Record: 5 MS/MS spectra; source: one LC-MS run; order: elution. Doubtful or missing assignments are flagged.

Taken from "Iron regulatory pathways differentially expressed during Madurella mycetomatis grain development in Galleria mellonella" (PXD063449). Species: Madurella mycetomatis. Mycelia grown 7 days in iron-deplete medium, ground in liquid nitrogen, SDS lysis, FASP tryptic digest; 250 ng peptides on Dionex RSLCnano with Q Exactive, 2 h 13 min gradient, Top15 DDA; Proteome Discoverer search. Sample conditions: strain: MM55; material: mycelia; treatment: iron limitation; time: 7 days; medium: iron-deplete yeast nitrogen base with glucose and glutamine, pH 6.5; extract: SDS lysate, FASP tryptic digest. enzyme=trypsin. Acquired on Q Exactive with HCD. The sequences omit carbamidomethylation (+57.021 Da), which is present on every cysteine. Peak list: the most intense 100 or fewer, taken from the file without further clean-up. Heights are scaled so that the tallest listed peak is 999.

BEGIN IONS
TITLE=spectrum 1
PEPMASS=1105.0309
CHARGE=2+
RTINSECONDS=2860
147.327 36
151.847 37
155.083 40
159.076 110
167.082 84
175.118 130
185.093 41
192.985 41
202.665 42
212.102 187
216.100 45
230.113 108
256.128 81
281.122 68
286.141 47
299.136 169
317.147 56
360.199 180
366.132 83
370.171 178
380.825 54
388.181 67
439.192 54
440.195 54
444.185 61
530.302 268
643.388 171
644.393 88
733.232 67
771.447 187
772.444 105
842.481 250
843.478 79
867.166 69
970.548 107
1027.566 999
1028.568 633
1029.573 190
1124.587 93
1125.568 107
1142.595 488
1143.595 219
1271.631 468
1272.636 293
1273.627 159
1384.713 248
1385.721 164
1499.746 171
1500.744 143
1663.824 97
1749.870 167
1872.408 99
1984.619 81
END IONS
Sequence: ASATGASYDIEN[Deamidated]GQAGALGLGQR selected as M+1
Confidence: 90%
Lower-ranked matches: none
Cleavages seen: 15 of 22
From protein: Peptide transporter ptr2 (MMYC01_208102, A0A175VZL0)
Order taken from the database: A1-S2, T4-G5, A6-Y8, G16-A17, G19-L20, G21-Q22
Ions assigned: 1027.57 [y11], 1028.57 [y11 isotope], 1142.60 [y12], 1271.63 [y13], 1272.64 [y13 isotope], 530.30 [y5], 842.48 [y9], 1384.71 [y14], 1143.60 [y12 isotope], 1029.57 [y11 2nd isotope], 771.45 [y8], 212.10 [b3-H2O], 360.20 [y3], 370.17 [b5-H2O], 1499.75 [y15], 643.39 [y6], 1385.72 [y14 isotope], 1500.74 [y15 isotope], 175.12 [y1], 159.08 [b2], 230.11 [b3], 1125.57 [y12-NH3], 970.55 [y10], 772.44 [y8 isotope], 644.39 [y6 isotope], 366.13 [SYD internal], 843.48 [y9 isotope], 388.18 [b5], 317.15 [SATG internal], 216.10 [GAS internal]

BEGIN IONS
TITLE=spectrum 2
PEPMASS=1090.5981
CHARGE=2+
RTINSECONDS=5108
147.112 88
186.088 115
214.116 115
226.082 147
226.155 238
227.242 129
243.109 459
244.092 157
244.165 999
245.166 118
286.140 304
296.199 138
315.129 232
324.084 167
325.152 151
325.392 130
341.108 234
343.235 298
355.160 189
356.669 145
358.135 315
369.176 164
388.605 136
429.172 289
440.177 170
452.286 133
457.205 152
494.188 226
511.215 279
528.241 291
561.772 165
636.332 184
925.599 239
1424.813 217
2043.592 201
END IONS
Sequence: VNQDAVTANLNN[Deamidated]GILSLVVPK
Confidence: 75%
Lower-ranked matches: VNQDAVTAN[Deamidated]LNNGILSLVVPK - 10%
From protein: 30 kDa heat shock protein (MMYC01_201036, A0A175WDG0)
Ions assigned for the leading candidate: 244.17 [y2], 358.14 [NQD internal], 286.14 [DAV internal], 343.24 [y3], 528.24 [b5], 429.17 [NQDA internal], 511.22 [b5-NH3], 925.60 [y9], 226.16 [y2-H2O], 315.13 [QDA internal], 440.18 [b4-NH3], 457.21 [b4], 325.15 [b3-NH3], 296.20 [VVP internal], 245.17 [y2 isotope], 214.12 [b2], 147.11 [y1]

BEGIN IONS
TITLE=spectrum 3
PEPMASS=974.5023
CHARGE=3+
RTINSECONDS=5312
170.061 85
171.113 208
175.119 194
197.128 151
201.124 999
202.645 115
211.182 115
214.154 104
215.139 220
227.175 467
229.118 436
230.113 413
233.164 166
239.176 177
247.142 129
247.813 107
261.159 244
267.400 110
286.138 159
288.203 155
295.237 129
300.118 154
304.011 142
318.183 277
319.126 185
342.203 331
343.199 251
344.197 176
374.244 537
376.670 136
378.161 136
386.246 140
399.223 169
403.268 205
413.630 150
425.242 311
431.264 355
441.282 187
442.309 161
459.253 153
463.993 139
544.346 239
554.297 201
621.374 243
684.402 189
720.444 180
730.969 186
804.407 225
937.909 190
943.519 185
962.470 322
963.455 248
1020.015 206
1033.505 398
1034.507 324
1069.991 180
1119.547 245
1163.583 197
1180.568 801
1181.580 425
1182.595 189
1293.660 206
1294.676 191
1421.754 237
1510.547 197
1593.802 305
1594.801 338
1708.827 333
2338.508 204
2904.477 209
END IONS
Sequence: DIITQIVTSEIN[Deamidated]GDKIFASAYSHELR
Confidence: 90%
Lower-ranked matches: none
Cleavages seen: 13 of 25
From protein: Large ribosomal subunit protein uL18 C-terminal eukaryotes domain-containing protein (MMYC01_200310, A0A175WE75)
Order taken from the database: D1-I2, T4-I6, V7-I11, G13-D14, S19-A20, Y21-E24
Ions assigned: 201.12 [a2], 1180.57 [y10], 229.12 [b2], 1181.58 [y10 isotope], 230.11 [ASA internal], 1033.51 [y9], 1594.80 [y14 isotope], 1708.83 [y15], 342.20 [b3], 1034.51 [y9 isotope], 962.47 [y8], 425.24 [b4-H2O], 1593.80 [y14], 343.20 [ITQ internal], 1119.55 [y20++], 1421.75 [y12], 804.41 [y6], 1293.66 [y11], 175.12 [y1], 286.14 [IN[Deamidated]G internal], 288.20 [y2]

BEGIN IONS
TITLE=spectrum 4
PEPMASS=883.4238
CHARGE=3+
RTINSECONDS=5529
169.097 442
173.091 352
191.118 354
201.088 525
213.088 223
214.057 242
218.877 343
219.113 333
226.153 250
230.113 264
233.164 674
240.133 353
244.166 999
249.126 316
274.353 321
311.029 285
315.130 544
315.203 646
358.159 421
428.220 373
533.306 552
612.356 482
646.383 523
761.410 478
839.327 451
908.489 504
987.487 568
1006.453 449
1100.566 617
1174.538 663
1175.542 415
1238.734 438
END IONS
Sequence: AENIIVSDTFLDDM[Oxidation]SAFDLTTVGR selected as M+2
Confidence: 90%
Lower-ranked matches: none
Cleavages seen: 7 of 23
From protein: Protein ecm33 (MMYC01_201119, A0A175WE26)
Order taken from the database: A1-E2, I5-A16, T20-R24
Ions assigned: 533.31 [y5], 315.13 [b3], 201.09 [b2], 646.38 [y6], 908.49 [y8], 761.41 [y7], 428.22 [b4], 173.09 [a2]

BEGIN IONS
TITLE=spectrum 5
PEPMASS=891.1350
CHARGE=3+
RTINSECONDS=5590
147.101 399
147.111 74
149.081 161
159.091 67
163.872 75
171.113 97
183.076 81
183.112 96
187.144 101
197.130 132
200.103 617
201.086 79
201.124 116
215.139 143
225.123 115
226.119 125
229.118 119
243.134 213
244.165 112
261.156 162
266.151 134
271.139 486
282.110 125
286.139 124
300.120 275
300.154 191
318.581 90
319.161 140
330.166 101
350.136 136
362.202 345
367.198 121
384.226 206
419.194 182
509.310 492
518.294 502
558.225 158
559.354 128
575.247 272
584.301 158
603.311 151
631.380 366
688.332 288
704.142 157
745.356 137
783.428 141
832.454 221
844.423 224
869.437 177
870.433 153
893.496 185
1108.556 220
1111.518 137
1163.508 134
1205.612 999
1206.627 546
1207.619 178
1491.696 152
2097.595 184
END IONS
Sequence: AQAIAELN[Deamidated]GLELEIPSDFQIGVTNK
Confidence: 90%
Lower-ranked matches: none
Cleavages seen: 12 of 24
From protein: Elongation factor 1-gamma (MMYC01_210205, A0A175VPX8)
Order taken from the database: A1-Q2, A5-E6, L7-G9, L10-I14, S16-Q19, G21-V22
Ions assigned: 1205.61 [y11], 200.10 [b2], 518.29 [y5], 271.14 [b3], 631.38 [y6], 362.20 [y3], 688.33 [PSDFQI internal], 300.12 [PSD internal], 575.25 [PSDFQ internal], 1108.56 [y10], 243.13 [EL internal], 384.23 [b4], 300.15 [GLE internal], 869.44 [b9], 261.16 [y2], 584.30 [b6], 870.43 [b9 isotope], 603.31 [y11++], 215.14 [EL-CO internal], 350.14 [SDF internal], 282.11 [PSD-H2O internal], 286.14 [LN[Deamidated]G internal], 367.20 [b4-NH3], 229.12 [LN[Deamidated] internal], 201.12 [VT internal], 225.12 [EL-H2O internal], 171.11 [GL internal], 183.11 [VT-H2O internal], 183.08 [b2-NH3], 201.09 [AE internal], 147.11 [y1]